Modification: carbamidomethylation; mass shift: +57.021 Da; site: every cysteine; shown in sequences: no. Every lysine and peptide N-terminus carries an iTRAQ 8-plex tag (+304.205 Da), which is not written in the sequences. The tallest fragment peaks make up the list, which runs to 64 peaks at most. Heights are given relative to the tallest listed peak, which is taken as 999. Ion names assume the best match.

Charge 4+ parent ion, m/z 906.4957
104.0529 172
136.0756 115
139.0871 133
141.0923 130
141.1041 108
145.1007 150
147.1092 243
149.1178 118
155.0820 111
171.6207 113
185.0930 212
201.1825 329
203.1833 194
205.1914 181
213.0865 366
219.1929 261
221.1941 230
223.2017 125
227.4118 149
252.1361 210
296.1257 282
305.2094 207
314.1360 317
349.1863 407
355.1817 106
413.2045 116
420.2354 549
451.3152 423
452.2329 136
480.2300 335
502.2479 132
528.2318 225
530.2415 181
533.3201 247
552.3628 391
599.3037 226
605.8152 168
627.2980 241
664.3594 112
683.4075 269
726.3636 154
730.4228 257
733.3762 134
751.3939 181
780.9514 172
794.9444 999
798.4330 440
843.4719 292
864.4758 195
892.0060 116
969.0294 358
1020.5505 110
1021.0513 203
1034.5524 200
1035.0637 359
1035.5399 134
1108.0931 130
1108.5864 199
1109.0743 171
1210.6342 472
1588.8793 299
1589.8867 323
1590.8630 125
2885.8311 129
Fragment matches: immonium M at 104.0529; immonium Y at 136.0756; PG internal at 155.0820; PD-CO internal at 185.0930; PD internal at 213.0865; cleaved tag at 305.2094; PDT internal at 314.1360; PPPG internal at 349.1863; VPDT internal at 413.2045; b1 at 420.2354; y1 at 451.3152; PDTVD internal at 528.2318; PPGMF internal at 530.2415; b2 at 533.3201; y2 at 552.3628; y8^2 at 605.8152; b3 at 664.3594; y3 at 683.4075; b7^2 at 730.4228; b4-H2O at 733.3762; b4 at 751.3939; b8^2 at 794.9444; y4 at 798.4330; b9^2 at 843.4719; b5 at 864.4758; b10^2 at 892.0060; b12^2 at 969.0294; b13^2 at 1034.5524; b14^2 at 1108.0931; b14^2 isotope at 1108.5864; y8 at 1210.6342; b8 at 1588.8793; b8 isotope at 1589.8867
Rank 1: DIMSIYKEPPPGMFVVPDTVDMTK
Estimated probability: 90%
Precursor mass error: +7.5 ppm
Protein match: Ubiquitin-conjugating enzyme E2 Z (UBE2Z, A0A452DQ27)
Protein positions: 109-132
Order not fixed by the main ion series: Y6-K7, P11-G12, P17-V20

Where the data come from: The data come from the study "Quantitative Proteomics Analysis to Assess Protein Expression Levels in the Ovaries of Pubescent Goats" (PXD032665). Source organism: Capra hircus. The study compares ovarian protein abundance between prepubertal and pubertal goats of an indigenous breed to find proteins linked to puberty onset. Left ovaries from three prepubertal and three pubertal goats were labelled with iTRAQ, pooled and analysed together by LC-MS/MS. The sample: strain: Anhui white goat; material: ovary; itraq mix: prepubertal and pubertal ovaries. The protease used was trypsin. The data come from Q Exactive HF.